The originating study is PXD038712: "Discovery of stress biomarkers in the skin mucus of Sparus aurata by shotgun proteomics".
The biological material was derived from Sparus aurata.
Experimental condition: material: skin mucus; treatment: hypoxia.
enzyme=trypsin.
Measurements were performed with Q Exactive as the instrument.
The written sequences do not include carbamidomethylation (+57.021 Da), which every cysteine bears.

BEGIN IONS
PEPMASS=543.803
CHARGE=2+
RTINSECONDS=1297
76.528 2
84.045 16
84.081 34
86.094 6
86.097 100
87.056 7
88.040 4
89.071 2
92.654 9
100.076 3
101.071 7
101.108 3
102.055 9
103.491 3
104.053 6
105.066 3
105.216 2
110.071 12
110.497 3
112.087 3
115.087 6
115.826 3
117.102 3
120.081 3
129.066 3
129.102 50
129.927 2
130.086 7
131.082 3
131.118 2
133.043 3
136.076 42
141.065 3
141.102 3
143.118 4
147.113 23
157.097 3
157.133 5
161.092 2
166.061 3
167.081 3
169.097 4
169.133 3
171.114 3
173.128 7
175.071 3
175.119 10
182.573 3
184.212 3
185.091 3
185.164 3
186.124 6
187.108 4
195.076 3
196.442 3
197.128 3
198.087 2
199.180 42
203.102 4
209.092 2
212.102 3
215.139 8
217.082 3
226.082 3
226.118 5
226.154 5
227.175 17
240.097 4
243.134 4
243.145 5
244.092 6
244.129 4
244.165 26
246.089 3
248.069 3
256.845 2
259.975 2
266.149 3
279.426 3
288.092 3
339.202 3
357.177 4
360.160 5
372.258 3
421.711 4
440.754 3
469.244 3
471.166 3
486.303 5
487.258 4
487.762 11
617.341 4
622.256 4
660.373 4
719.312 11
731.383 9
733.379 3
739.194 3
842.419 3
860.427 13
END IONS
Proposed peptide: LLENMNKPK (0.99)
Modifications: none; Formula: C47H83N13O14S; Calculated monoisotopic mass: 1085.5903 Da; Share of listed intensity explained: 54%; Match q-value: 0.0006; Neutral mass: 1085.591 Da; Order taken from the database: none
Peak assignments: 86.097 [imm. L/I] | 129.102 [y1-H2O] | 199.180 [a2] | 84.081 [imm. K-NH3] | 244.165 [y2] | 147.113 [y1] | 227.175 [b2] | 84.045 [imm. E-H2O] | 860.427 [y7] | 102.055 [imm. E] | 731.383 [y6] | 130.086 [y1-NH3] | 87.056 [imm. N] | 104.053 [imm. M] | 486.303 [y4] | 226.154 [y2-H2O] | 357.177 [internal LEN] | 617.341 [y5] | 487.258 [y8²⁺] | 421.711 [y7-H2O²⁺] | 842.419 [y7-H2O] | 101.108 [imm. K] | 372.258 [y3]